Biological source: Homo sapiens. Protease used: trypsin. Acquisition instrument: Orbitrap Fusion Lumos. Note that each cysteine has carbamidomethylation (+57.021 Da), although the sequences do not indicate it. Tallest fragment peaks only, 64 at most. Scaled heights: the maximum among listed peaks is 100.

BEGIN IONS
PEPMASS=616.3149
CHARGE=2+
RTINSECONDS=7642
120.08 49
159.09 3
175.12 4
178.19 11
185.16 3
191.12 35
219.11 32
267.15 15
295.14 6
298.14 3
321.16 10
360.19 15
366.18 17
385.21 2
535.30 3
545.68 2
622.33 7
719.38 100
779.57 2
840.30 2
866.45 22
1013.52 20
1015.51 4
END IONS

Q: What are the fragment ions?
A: F immonium (120.08) | y1+ (175.12) | a2+ (191.12) | b2+ (219.11) | int. FF-CO (267.15) | int. FF (295.14) | y6++ (360.19) | b3+ (366.18) | y4+ (535.30) | y5+ (622.33) | y6+ (719.38) | y7+ (866.45) | y8+ (1013.52)

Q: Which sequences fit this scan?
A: AFFFPSFNVR [99%]